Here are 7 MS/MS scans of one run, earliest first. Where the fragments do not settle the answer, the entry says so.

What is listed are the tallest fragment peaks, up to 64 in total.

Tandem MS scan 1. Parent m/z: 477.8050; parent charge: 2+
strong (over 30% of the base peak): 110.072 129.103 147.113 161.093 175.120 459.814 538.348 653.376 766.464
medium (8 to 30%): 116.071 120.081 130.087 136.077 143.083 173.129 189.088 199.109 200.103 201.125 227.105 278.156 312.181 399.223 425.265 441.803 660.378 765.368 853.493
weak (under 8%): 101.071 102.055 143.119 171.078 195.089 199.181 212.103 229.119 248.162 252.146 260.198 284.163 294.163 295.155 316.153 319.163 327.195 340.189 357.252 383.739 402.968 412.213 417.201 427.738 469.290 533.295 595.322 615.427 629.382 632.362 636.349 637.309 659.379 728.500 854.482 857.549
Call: PELLLNKK [0.55]; else something else [0.45]
Explained peaks: 102.055 (imm. E), 129.103 (y_1-H2O), 130.087 (y_1-NH3), 147.113 (y_1), 199.109 (a_2), 227.105 (b_2), 340.189 (b_3), 469.290 (parent-NH3++), 615.427 (y_5), 728.500 (y_6), 857.549 (y_7)

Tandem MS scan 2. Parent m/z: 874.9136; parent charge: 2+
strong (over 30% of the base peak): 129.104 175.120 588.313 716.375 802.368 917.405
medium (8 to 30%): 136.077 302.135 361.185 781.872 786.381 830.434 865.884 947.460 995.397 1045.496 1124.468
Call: SVDMSALKDPQTDADR [0.90]
Theoretical neutral mass: 1747.8047 Da
Bond coverage: 7 of 15
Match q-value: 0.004
Explained peaks: 175.120 (y_1), 302.135 (b_3), 361.185 (y_3), 781.872 (y_14++), 802.368 (y_7), 917.405 (y_8), 947.460 (b_9), 1045.496 (y_9)

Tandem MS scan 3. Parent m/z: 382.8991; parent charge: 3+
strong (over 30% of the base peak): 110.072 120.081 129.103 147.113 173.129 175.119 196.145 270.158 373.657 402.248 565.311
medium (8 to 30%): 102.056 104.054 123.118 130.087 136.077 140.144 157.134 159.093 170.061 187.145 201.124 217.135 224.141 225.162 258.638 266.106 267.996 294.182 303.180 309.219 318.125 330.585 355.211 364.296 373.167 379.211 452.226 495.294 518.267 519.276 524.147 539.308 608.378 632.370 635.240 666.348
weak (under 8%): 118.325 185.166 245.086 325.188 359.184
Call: QLT(-h2o)LGLHVQR [0.80]; else something else [0.20]
Explained peaks: 110.072 (imm. H), 175.119 (y_1), 224.141 (b_2-H2O), 270.158 (y_4++), 303.180 (y_2), 325.188 (b_3), 355.211 (y_6++), 402.248 (y_3), 495.294 (b_5), 539.308 (y_4), 608.378 (b_6)

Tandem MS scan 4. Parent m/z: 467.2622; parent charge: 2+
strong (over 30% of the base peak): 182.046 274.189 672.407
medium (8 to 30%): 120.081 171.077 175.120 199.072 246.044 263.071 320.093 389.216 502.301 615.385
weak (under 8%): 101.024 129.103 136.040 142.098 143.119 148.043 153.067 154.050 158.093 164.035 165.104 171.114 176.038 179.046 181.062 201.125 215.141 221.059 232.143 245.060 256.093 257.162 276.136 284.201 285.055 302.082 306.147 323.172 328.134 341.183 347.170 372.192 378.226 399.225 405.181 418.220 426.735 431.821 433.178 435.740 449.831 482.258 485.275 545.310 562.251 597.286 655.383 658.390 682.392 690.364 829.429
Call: FQIVVN(deam)GR [0.40]; else something else [0.60]
Explained peaks: 120.081 (imm. F), 158.093 (y_1-NH3), 175.120 (y_1), 232.143 (y_2), 276.136 (b_2), 347.170 (y_3), 372.192 (b_3-NH3), 389.216 (b_3), 545.310 (y_5), 658.390 (y_6)

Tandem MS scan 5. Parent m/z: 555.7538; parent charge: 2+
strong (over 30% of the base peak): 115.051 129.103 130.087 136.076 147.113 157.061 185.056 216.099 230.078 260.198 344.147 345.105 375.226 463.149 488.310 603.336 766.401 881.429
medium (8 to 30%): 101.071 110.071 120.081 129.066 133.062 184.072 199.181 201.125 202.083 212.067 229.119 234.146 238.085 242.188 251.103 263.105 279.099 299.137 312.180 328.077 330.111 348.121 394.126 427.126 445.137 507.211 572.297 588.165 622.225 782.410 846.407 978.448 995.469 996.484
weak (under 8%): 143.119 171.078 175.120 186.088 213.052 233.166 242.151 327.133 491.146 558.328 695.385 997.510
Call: N(deam)NDYDLDLK [0.85]; else NN(deam)DYDLDLK [0.10]
Theoretical neutral mass: 1109.4877 Da
Bond coverage: 8 of 8
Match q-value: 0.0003
Explained peaks under the best match: 129.103 (y_1-H2O), 130.087 (y_1-NH3), 136.076 (imm. Y), 147.113 (y_1), 201.125 (internal DL-CO), 202.083 (a_2), 212.067 (b_2-H2O), 213.052 (b_2-NH3), 229.119 (internal DL), 230.078 (b_2), 242.188 (y_2-H2O), 251.103 (internal DY-CO), 260.198 (y_2), 279.099 (internal DY), 328.077 (b_3-NH3), 344.147 (internal DLD), 345.105 (b_3), 375.226 (y_3), 394.126 (internal DYD), 488.310 (y_4), 491.146 (b_4-NH3), 507.211 (internal DYDL), 603.336 (y_5), 766.401 (y_6), 881.429 (y_7), 978.448 (y_8-NH3), 995.469 (y_8)

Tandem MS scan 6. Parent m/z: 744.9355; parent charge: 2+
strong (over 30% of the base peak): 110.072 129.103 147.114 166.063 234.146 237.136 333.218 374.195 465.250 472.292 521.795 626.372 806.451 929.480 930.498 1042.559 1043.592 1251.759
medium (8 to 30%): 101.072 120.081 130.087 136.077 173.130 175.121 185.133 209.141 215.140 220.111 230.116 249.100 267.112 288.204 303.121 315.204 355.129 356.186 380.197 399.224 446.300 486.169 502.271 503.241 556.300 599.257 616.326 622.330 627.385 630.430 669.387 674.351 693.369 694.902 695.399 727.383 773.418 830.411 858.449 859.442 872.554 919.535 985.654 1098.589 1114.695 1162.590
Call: VHHEIELALIVSK at M+1 [0.99]
Theoretical neutral mass: 1486.8508 Da
Bond coverage: 11 of 12
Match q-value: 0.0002
Explained peaks: 110.072 (imm. H), 129.103 (y_1-H2O), 130.087 (y_1-NH3), 147.114 (y_1), 209.141 (a_2), 234.146 (y_2), 237.136 (b_2), 249.100 (internal HE-H2O), 267.112 (internal HE), 315.204 (y_3-H2O), 333.218 (y_3), 356.186 (b_3-H2O), 374.195 (b_3), 380.197 (internal HEI), 446.300 (y_4), 465.250 (b_8++), 503.241 (b_4), 521.795 (b_9++), 616.326 (b_5), 626.372 (y_11++), 630.430 (y_6), 694.902 (y_12++), 695.399 (y_12++ isotope), 858.449 (b_7), 872.554 (y_8), 929.480 (b_8), 1042.559 (b_9), 1114.695 (y_10), 1251.759 (y_11)

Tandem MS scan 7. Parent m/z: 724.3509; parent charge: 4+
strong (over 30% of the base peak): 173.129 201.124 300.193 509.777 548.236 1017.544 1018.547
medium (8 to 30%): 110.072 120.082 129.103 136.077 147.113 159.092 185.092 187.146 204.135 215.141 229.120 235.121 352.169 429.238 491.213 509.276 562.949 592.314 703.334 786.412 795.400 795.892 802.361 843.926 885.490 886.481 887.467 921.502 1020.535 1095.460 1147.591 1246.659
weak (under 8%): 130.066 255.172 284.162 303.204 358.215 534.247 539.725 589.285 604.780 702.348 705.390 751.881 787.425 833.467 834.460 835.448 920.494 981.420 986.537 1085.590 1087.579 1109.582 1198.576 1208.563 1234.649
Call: TGHGHVNYN(deam)NIPSVMYSHPEVAWVGK [0.90]
Theoretical neutral mass: 2893.3606 Da
Bond coverage: 13 of 25
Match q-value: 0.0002
Explained peaks: 110.072 (imm. H), 129.103 (y_1-H2O), 136.077 (imm. Y), 147.113 (y_1), 159.092 (imm. W), 204.135 (y_2), 284.162 (internal PSV), 303.204 (y_3), 352.169 (b_7++), 491.213 (b_9++), 539.725 (b_10-NH3++), 548.236 (b_10++), 562.949 (y_15+++), 589.285 (b_6), 604.780 (b_11++), 702.348 (y_12++), 703.334 (b_7), 751.881 (y_13++), 795.400 (y_14++), 843.926 (y_15++), 885.490 (y_8), 981.420 (b_9), 1095.460 (b_10), 1109.582 (y_10), 1208.563 (b_11)

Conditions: Sample origin: Saccharomyces cerevisiae. The sample: material: mitochondria; genotype: fmp40 deletion; method: Orbitrap Exploris 480, DDA positive mode. enzyme=trypsin. These are HCD spectra.